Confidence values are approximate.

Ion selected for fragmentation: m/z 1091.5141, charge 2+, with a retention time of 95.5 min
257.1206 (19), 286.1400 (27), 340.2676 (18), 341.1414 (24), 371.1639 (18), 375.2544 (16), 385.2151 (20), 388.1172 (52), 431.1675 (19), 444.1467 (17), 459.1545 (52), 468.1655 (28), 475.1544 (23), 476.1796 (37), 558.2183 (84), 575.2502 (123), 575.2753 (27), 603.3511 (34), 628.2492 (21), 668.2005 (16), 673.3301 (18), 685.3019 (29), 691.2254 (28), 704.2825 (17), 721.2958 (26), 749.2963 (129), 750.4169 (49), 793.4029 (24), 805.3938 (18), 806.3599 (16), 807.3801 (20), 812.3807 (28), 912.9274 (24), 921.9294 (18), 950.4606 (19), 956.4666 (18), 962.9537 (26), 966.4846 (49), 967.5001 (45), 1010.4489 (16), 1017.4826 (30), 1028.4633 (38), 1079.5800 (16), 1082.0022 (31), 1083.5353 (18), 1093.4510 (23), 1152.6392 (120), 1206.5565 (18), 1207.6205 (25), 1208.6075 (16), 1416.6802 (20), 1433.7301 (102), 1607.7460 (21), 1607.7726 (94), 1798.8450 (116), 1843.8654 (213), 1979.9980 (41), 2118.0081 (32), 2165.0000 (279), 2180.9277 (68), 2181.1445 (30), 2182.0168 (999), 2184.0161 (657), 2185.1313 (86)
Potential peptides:
#1 QEM[Oxidation]AVC[Propionamide]PEQLSEFLDSLR (99%)
PTMs: oxidation on M3 and propionamide on C6
Molecular formula: C92H148N24O33S2
Precursor mass error: +2.5 ppm
Intensity explained: 44%
Protein: N-terminal EF-hand calcium-binding protein 2 (NECAB2, Q7Z6G3)
Protein positions: 290-307
Species: Homo sapiens
Peak assignments: 603.3511 y5, 750.4169 y6, 966.4846 y8, 1079.5800 y9, 1207.6205 y10, 1433.7301 y12, 1607.7726 y13, 962.9537 y16²⁺, 476.1796 b4, 575.2502 b5, 749.2963 b6, 1416.6802 y12-NH3, 388.1172 b3-NH3, 459.1545 b4-NH3, 558.2183 b5-NH3, 685.3019 b6-CH4SO, 2182.0168 prec

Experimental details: This sample is of Homo sapiens origin. Sample details: material: cerebral cortex; clinical group: chronic traumatic encephalopathy; extract: sarkosyl-insoluble fraction. The protease used was trypsin. Acquired on timsTOF Pro.